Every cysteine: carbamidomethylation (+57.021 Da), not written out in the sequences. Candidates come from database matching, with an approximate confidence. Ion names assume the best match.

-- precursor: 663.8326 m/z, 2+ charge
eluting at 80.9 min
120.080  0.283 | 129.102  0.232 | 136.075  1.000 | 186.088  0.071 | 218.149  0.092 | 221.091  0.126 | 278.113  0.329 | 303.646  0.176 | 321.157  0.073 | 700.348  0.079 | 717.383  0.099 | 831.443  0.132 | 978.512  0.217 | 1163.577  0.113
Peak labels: Imm-Y = 136.075, b3 = 278.113, Imm-F = 120.080, y1-H2O = 129.102, y8 = 978.512, y7 = 831.443, b2 = 221.091, y2 = 218.149, y6-H2O = 700.348, internal GGA = 186.088
Candidate: YGGAFLEELQ[Deamidated]AK
Assignment confidence: probable, 90%
Chemical formula: C61H91N13O20 | Calculated mass: 1325.6503 Da | Error: +0.2 ppm | Share of listed intensity explained: 85% | Cleavages seen: 5 of 11 | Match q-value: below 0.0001 | Precursor neutral mass: 1325.651 Da | Order not shown by the fragments: Y1-G2, L6-Q10, A11-K12

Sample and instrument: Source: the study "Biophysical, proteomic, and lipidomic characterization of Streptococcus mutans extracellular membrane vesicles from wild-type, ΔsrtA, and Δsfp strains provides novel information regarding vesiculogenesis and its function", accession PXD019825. Sample species: Streptococcus mutans serotype C. The sample: material: cytoplasmic membrane; medium: Terleckyj defined medium; genotype: sfp deletion. The digesting enzyme was trypsin. Instrument | Q Exactive HF.